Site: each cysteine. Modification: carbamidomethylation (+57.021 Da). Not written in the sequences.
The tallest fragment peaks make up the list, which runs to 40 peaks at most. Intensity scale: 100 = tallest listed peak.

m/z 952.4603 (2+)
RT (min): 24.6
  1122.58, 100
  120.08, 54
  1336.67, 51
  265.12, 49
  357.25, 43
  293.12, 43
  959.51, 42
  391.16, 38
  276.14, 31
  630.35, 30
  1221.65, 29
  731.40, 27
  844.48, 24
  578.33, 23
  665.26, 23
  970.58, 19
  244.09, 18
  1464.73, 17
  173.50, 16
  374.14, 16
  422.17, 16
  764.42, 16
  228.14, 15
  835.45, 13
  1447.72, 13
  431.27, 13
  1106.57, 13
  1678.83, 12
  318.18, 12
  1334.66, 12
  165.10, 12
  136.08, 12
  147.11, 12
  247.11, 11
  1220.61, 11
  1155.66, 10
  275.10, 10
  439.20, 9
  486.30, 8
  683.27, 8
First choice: EYFQDVYDLTGSEPIK, probability 0.99
Molecular formula: C87H126N18O30 | Precursor mass error: +9.1 ppm | Bond coverage: 12 of 15 | From protein: Fatty acid synthase subunit beta (FAS1, P07149) | Protein positions: 2024-2039 | Species: Saccharomyces cerevisiae | Measured neutral mass: 1902.906 Da | Residues whose order the peaks leave open: E1-Y2, G11-S12, P14-I15
Assigned peaks:
ion	m/z
imm(F)	120.08
imm(Y)	136.08
y1	147.11
int QD	244.09
a2	265.12
b2-H2O	275.10
int FQ	276.14
b2	293.12
y3	357.25
int FQD	391.16
b3-H2O	422.17
int YFQ	439.20
y4	486.30
y6	630.35
b5-H2O	665.26
b5	683.27
y7	731.40
y8	844.48
y9	959.51
y10	1122.58
y11	1221.65
y12	1336.67
y13-NH3	1447.72
y13	1464.73

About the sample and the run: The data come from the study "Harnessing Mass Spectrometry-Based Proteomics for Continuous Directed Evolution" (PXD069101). organism=Saccharomyces cerevisiae. Conditions of this sample: method: nano C18 LC, Orbitrap Fusion DDA, label-free. Digested with trypsin. The spectra were recorded with HCD fragmentation.